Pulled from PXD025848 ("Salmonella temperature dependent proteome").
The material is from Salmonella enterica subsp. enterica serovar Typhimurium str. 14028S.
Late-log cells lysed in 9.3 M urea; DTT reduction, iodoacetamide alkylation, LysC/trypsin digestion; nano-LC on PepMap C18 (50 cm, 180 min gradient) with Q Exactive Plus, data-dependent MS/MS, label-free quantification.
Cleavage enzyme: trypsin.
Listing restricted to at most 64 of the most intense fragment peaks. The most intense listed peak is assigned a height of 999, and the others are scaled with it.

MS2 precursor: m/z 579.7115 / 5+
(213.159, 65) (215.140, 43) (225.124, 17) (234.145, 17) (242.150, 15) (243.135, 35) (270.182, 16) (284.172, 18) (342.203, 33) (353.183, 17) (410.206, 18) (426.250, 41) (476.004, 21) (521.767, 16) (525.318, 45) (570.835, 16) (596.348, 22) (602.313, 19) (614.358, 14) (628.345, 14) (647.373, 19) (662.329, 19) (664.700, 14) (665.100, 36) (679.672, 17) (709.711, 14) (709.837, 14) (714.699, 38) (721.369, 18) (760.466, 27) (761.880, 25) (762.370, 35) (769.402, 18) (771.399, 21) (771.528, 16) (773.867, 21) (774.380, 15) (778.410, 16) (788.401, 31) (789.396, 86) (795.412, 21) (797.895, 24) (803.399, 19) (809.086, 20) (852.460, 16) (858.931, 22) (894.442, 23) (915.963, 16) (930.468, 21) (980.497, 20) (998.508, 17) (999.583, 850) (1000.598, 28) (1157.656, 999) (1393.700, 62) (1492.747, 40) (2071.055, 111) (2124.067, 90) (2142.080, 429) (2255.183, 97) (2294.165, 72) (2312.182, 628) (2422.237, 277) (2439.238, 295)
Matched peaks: [(284.172, "y2"), (426.250, "y4"), (525.318, "y5"), (596.348, "y6"), (852.460, "y8"), (2071.055, "y20"), (2142.080, "y21"), (714.699, "y21(3+)"), (2255.183, "y22"), (2312.182, "y23"), (771.399, "y23(3+)"), (213.159, "b2"), (342.203, "b3"), (998.508, "y19-H2O(2+)"), (2124.067, "y21-H2O"), (2294.165, "y23-H2O"), (2422.237, "y24-H2O"), (242.150, "internal GIA")]
Candidate: VIELQGIAGTSAARERGEGFQQAVAAHK - 90%
Mods: none; Theoretical neutral mass: 2893.5159 Da; Mass error: +1.8 ppm; Explained intensity: 39%; Cleavages seen: 11 of 27; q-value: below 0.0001; Residues the ladder does not order: V1-I2, L4-Q5, G9-F20, H27-K28